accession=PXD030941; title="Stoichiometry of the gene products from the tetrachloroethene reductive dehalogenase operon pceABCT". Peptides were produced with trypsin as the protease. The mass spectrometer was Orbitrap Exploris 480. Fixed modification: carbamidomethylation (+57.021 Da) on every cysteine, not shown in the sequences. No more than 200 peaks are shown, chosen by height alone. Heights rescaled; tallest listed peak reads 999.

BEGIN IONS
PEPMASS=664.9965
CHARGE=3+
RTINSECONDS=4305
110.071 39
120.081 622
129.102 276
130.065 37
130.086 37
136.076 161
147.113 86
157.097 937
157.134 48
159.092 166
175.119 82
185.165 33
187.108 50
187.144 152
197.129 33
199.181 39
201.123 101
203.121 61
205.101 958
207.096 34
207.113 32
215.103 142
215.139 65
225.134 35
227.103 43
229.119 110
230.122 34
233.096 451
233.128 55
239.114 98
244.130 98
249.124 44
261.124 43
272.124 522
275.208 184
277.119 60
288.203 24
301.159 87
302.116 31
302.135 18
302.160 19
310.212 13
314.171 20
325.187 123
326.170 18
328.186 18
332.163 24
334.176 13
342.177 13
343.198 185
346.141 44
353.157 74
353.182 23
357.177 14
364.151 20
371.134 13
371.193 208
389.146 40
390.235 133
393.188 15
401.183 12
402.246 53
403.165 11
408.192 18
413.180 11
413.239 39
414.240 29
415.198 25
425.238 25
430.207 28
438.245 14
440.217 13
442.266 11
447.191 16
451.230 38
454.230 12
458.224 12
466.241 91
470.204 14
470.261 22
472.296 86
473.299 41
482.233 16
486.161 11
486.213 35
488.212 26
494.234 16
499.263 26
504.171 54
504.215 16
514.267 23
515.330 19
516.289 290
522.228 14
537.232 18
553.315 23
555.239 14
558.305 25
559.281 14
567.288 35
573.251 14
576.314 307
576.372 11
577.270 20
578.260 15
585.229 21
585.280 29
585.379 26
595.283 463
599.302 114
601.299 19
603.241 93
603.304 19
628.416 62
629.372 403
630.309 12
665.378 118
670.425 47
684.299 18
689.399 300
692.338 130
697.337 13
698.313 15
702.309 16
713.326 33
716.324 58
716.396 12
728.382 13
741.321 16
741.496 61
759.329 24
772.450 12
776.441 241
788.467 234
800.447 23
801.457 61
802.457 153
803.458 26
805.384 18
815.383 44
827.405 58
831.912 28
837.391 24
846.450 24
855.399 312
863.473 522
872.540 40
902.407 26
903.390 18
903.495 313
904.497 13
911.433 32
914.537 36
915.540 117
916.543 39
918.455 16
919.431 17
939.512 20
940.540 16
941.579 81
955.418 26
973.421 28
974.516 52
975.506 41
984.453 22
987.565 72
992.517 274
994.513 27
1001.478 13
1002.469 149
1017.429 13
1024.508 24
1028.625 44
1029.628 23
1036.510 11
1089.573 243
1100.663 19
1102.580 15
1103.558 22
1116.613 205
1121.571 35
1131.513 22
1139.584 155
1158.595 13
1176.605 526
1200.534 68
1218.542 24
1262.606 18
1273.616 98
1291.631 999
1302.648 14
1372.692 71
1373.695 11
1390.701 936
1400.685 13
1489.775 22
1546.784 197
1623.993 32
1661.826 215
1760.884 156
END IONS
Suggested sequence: TMVDGVVDSWDVLWDKK
Certainty: 0.99
Elemental formula: C90H137N21O28S; Theoretical neutral mass: 1991.9663 Da; Share of listed intensity explained: 51%; Backbone bonds with an ion: 15 of 16; Neutral mass: 1991.968 Da
Assigned peaks: 1291.631 = y10 | 205.101 = a2 | 157.097 = internal GV | 1390.701 = y11 | 1176.605 = y9 | 272.124 = internal VDG | 233.096 = b2 | 903.495 = y7 | 576.314 = y4 | 689.399 = y5 | 129.102 = y1-H2O | 1089.573 = y8 | 788.467 = y6 | 1661.826 = y14 | 371.193 = internal VDGV | 1546.784 = y13 | 275.208 = y2 | 159.092 = imm(W) | 1760.884 = y15 | 215.103 = internal VD | 390.235 = y3 | 1273.616 = y10-H2O | 244.130 = internal DK | 147.113 = y1 | 1372.692 = y11-H2O | 504.171 = internal DSWD | 187.108 = y3-NH3^2+ | 346.141 = internal MVD | 389.146 = internal DSW | 130.086 = y1-NH3 | 302.116 = internal WD | 430.207 = internal WDK | 488.212 = internal VDSW | 558.305 = y4-H2O | 415.198 = internal LWD | 332.163 = b3 | 514.267 = internal WDVL | 1489.775 = y12 | 314.171 = internal VVD | 302.135 = internal VDS | 328.186 = internal DVL | 504.215 = b5 | 447.191 = b4 | 371.134 = internal DSW-H2O | 1158.595 = y9-H2O | 904.497 = y7 M+1 | 401.183 = internal WDV | 1373.695 = y11-H2O M+1 | 403.165 = internal MVDG
Looks chimeric with: THNLEPYFESFINNLR (3+, m/z 665.33): 175.119 = y1 | 239.114 = b2 | 288.203 = y2 | 353.157 = b3 | 402.246 = y3 | 466.241 = b4 | 516.289 = y4 | 595.283 = b5 | 629.372 = y5 | 692.338 = b6 | 776.441 = y6 | 855.399 = b7 | 863.473 = y7 | 992.517 = y8 | 1002.469 = b8 | 1131.513 = b9 | 1139.584 = y9 | 1218.542 = b10 | 1302.648 = y10